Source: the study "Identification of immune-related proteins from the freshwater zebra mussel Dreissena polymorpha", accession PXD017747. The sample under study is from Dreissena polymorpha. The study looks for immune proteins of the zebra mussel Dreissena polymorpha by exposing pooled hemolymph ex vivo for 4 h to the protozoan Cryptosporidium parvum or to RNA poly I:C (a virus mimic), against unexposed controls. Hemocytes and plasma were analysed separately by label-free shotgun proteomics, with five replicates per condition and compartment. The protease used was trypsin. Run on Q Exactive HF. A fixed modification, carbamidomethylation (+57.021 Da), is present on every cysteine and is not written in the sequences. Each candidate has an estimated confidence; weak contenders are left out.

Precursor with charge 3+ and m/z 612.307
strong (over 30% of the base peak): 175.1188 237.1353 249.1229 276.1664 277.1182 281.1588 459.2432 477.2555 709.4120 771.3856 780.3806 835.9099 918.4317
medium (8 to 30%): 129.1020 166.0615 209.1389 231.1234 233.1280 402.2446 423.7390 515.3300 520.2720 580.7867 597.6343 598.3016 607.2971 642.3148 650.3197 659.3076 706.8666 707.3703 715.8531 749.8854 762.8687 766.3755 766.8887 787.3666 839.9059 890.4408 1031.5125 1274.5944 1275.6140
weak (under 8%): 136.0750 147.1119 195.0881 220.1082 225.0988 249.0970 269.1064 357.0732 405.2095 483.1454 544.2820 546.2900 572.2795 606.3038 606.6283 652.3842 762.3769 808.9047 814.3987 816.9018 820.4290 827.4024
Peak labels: {"175.1188": "y1", "249.1229": "a2", "276.1664": "y2", "277.1182": "b2", "281.1588": "y4(2+)", "405.2095": "y3", "459.2432": "y7(2+)", "477.2555": "y11(3+)", "520.2720": "y12(3+)", "544.2820": "y4-NH3", "580.7867": "y9(2+)", "606.3038": "parent-H2O(3+)", "606.6283": "parent-NH3(3+)", "650.3197": "y10-NH3(2+)", "659.3076": "y5-NH3", "706.8666": "y11-NH3(2+)", "715.8531": "b11(2+)", "771.3856": "b6-H2O", "780.3806": "b12(2+)", "787.3666": "y6-NH3", "835.9099": "y13-NH3(2+)", "890.4408": "a7", "918.4317": "b7", "1031.5125": "b8", "1274.5944": "b10"}
Possible peptides:
* FEELRNEIQDRETR 0.99
Mods: none
Calculated monoisotopic mass: 1833.8969 Da
Explained intensity: 62%
Bonds covered: 9 of 13
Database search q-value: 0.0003
Observed mass: 1833.899 Da